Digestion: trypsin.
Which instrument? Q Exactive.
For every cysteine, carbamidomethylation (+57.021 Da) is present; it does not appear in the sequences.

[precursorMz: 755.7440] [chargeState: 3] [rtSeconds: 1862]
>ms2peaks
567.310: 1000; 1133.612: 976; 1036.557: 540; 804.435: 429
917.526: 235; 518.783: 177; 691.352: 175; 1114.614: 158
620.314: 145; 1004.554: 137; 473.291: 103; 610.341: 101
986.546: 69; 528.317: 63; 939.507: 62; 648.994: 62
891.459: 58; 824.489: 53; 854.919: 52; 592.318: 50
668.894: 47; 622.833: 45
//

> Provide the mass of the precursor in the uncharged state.
2264.210 Da, obtained as 3 × (m/z − 1.00728).

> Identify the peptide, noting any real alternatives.
GGGPTHLAILSQPPDTIHGQLR - 99%

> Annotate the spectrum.
y10(2+) 567.310 | y10 1133.612 | y9 1036.557 | b9 804.435 | b10 917.526 | y9(2+) 518.783 | b8 691.352 | b12-H2O 1114.614 | b7 620.314 | b11 1004.554 | y4 473.291 | y5 610.341 | b11-H2O 986.546 | y8 939.507 | y7 824.489 | y11-NH3(2+) 622.833

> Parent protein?
Phosphoenolpyruvate carboxylase 2 (PPC2, Q5GM68), residues 641 to 662; it is shared, with other genes numbering 3.

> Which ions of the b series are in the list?
b7, b8, b9, b10 and b11.